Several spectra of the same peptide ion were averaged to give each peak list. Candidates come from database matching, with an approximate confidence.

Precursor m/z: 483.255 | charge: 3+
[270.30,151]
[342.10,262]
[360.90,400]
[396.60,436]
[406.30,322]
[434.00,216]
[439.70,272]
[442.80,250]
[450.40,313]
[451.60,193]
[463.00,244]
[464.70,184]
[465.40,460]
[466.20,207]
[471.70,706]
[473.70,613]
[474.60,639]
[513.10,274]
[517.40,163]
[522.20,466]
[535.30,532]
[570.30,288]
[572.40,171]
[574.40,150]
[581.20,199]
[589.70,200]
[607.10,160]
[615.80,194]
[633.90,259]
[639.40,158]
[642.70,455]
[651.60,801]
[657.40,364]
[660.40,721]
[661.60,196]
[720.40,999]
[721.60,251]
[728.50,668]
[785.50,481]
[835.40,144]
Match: LREGNSAGKETSAK (near certain, 99%)
PTMs: none; Molecular formula: C58H102N20O23; Theoretical neutral mass: 1446.7427 Da; Explained intensity: 50%; Taxon: Escherichia coli; Order not shown by the fragments: L1-R2, E3-N5
Assignments:
  270.30 b2
  360.90 y7(2+)
  396.60 y8(2+)
  406.30 y4
  522.20 b10(2+)
  535.30 y5
  570.30 b5
  572.40 b11(2+)
  589.70 y12(2+)
  607.10 b12-18(2+)
  615.80 b12(2+)
  639.40 b6-18
  651.60 b13(2+)
  657.40 b6
  720.40 y7
  721.60 y7+i
  728.50 b7
  785.50 b8

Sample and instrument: Species: Escherichia coli. The experiment used CID for fragmentation. MS2 resolution: low (0.5 m/z tolerance).